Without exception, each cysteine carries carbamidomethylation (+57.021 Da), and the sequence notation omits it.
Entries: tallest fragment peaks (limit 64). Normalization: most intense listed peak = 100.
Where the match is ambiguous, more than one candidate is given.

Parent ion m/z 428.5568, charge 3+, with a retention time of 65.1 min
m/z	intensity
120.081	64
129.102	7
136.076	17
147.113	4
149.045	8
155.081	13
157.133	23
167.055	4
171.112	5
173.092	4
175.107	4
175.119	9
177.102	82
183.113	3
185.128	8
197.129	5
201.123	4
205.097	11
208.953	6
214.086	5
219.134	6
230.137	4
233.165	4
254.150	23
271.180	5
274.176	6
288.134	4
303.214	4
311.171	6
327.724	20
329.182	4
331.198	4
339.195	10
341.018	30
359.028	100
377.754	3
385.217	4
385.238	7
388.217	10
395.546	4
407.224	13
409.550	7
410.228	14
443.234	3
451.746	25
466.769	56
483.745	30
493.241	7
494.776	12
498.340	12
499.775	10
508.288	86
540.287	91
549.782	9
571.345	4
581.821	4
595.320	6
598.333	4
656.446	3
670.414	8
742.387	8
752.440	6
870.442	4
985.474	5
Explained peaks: imm(F) 120.081, imm(Y) 136.076, a2+ 177.102, b2+ 205.097, b3-CH4SO+ 288.134, y5++ 327.724, y6++ 385.238, parent-CH4SO+++ 407.224, y9+++ 409.550, y7++ 466.769, y4+ 498.340, y8-CH4SO++ 508.288, y8++ 540.287, y6-NH3+ 752.440
Proposed sequence: GFM[Oxidation]YDRPLRL [secure]
PTMs: oxidation on M3
Theoretical neutral mass: 1282.6492 Da
Precursor error: -0.5 ppm
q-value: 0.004
Neutral mass: 1282.649 Da
Cleavage: one end was not made by the enzyme

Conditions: Sampled organism(s): Homo sapiens. The study characterizes the extracellular matrix of primary liver cancers (hepatocellular carcinoma and cholangiocarcinoma) by decellularizing tumor and adjacent liver tissue and profiling the matrix proteome, alongside mechanical testing. Tumor and adjacent non-tumor matrix scaffolds from patients were analyzed by label-free proteomics, some with repeat injections. The enzyme used for digestion was trypsin. MS2 spectra: HCD, acquired on Orbitrap Fusion Lumos.